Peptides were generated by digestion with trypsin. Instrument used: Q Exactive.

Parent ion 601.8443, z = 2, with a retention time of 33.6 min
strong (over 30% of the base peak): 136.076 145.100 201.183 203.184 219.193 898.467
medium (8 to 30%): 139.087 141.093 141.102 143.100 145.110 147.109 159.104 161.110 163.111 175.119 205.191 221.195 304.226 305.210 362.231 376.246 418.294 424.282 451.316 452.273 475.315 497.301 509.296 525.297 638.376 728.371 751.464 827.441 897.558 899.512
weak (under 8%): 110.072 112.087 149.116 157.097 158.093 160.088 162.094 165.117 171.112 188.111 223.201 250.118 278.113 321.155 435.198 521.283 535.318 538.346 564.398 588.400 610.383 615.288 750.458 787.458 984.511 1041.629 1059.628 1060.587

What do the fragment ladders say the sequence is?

From precursor m/z 601.8443 and charge 2+, the neutral mass comes to 1201.674 Da.

Series: y; read from: C-terminus; start: water plus a proton (19.018):
y1 175.119: +156.101 = R
y? 615.288: +440.169 = a gap, left open
y? 728.371: +113.083 = L/I
y? 827.441: +99.070 = V
Subtract the last y ion from the whole peptide (MH+): 375.24 = A with the terminal +304.21

b series, read from the N-terminus, beginning at a proton (1.007):
b1 376.246: +375.239 = A with the terminal +304.21
b2 475.315: +99.069 = V
b3 588.400: +113.085 = L/I
b4 751.464: +163.064 = Y
From the final b ion to the whole peptide (MH+ minus water): 433.21 = a gap, left open

b 751.464 plus y 175.119 differs from the neutral mass plus two protons by 277.11 = possibly N + Y

These singly charged ions give only part of the sequence: [+304.2054]-AVLY[277.11]R. L = Leu or Ile.

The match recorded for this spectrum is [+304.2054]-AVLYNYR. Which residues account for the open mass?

NY weighs 277.106, for the gap of 277.11.
The peptide's calculated mass is 1201.676 Da.

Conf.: secure, 98%
Ions assigned: y1 = 175.119 | y4 = 615.288 | y5 = 728.371 | y6 = 827.441 | b1 = 376.246 | b2 = 475.315 | b3 = 588.400 | b4 = 751.464 | y1-NH3 = 158.093 | y2-NH3 = 321.155 | y3-NH3 = 435.198 | imm(R-NH3) = 112.087 | imm(Y) = 136.076 | intact tag = 305.210